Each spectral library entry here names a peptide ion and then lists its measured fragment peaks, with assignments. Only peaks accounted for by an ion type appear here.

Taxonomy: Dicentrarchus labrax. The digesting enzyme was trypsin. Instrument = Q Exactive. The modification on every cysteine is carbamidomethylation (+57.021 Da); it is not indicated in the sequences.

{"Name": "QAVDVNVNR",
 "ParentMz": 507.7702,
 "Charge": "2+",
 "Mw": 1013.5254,
 "Mz": [72.081, 84.045, 87.056, 88.040, 101.071, 112.087, 158.092, 172.108, 175.119, 182.092, 183.076, 186.123, 187.108, 200.103, 214.118, 215.103, 272.135, 281.161, 282.145, 289.162, 299.171, 314.170, 329.145, 371.203, 388.230, 396.187, 397.171, 428.213, 485.247, 495.256, 498.764, 502.273, 584.315, 601.341, 609.299, 699.343, 716.367, 815.436, 886.475],
 "abundance": [100, 12, 2, 2, 13, 3, 3, 29, 21, 58, 12, 3, 18, 22, 6, 19, 10, 14, 23, 17, 11, 2, 4, 3, 21, 18, 26, 3, 10, 3, 62, 65, 3, 52, 3, 4, 56, 29, 4],
 "ann": ["imm V", "imm Q-17", "imm N", "imm D", "a(1)", "imm R-17", "y(1)-17", "a(2)", "y(1)", "b(2)-18", "b(2)-17", "internal VN-28", "internal VD-28", "b(2)", "internal VN", "internal VD", "y(2)-17", "b(3)-18", "b(3)-17", "y(2)", "b(3)", "internal VDV", "internal DVN", "y(3)-17", "y(3)", "b(4)-18", "b(4)-17", "internal VDVN", "y(4)-17", "b(5)-18", "precursor-18^2+", "y(4)", "y(5)-17", "y(5)", "b(6)-18", "y(6)-17", "y(6)", "y(7)", "y(8)"]}
Posterior probability: 99%

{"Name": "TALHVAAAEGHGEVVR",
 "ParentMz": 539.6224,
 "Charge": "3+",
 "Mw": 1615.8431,
 "Mz": [145.097, 173.092, 175.119, 348.692, 373.255, 444.564, 482.260, 512.762, 548.281, 559.320, 696.380, 753.399, 1024.523, 1095.557],
 "abundance": [39, 18, 22, 20, 15, 18, 13, 36, 21, 100, 19, 35, 19, 38],
 "ann": ["a(2)", "b(2)", "y(1)", "y(6)^2+", "y(3)", "y(13)^3+", "y(14)^3+", "y(10)^2+", "y(11)^2+", "y(5)", "y(6)", "y(7)", "y(10)", "y(11)"]}
Posterior probability: 99%